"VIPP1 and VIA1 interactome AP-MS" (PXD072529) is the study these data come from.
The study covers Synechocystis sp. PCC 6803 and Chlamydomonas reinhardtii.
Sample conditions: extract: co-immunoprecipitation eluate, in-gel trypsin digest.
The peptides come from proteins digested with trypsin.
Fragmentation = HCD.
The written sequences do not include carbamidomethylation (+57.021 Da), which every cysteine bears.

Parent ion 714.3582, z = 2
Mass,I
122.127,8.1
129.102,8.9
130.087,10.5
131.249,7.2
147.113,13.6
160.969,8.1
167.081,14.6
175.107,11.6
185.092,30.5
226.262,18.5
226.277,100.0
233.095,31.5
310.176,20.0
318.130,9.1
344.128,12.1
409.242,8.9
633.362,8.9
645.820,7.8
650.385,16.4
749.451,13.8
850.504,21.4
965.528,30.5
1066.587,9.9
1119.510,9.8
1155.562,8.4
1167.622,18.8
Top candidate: EMTTDTVQIVYK (prob. 0.99)
Modifications: none; Error: +0.3 ppm; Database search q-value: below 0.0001; Organism: Chlamydomonas reinhardtii; Precursor neutral mass: 1426.702 Da
Assigned peaks: 147.11 is y1+; 310.18 is y2+; 409.24 is y3+; 650.39 is y5+; 749.45 is y6+; 850.50 is y7+; 965.53 is y8+; 1066.59 is y9+; 1167.62 is y10+; 129.10 is y1-H2O+; 130.09 is y1-NH3+; 633.36 is y5-NH3+; 344.13 is b3-H2O+; 233.10 is a2+; 318.13 is internal TTD